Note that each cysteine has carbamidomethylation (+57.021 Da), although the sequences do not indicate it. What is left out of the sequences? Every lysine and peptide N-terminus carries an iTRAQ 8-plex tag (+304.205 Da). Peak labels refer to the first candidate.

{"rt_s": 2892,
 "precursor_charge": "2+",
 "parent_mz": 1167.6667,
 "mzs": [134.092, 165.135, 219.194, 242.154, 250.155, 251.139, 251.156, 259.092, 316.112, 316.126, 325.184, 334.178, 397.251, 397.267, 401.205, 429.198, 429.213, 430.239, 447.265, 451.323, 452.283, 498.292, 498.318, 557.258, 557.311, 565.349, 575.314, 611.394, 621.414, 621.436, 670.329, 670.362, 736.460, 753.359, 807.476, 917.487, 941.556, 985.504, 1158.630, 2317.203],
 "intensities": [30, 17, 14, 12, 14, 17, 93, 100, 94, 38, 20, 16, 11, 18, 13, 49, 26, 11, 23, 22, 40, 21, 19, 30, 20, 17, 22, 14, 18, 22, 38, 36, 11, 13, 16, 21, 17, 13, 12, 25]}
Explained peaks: 451.323 y1; 452.283 b1; 621.414 y3; 736.460 y4; 807.476 b4; 1158.630 prec-H2O^2
Proposed sequence: FILENFSENSLDGLK
Probability correct: 90%
Mods: only the fixed ones
Calculated monoisotopic mass: 2333.2728 Da

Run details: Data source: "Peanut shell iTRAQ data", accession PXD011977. Taxon: Arachis hypogaea. Recorded for this sample: run type: fraction series; material: shell; extract: high-pH reversed-phase peptide fraction; itraq channels: mixed treatment conditions. For digestion, trypsin was used. Instrument used: TripleTOF 5600.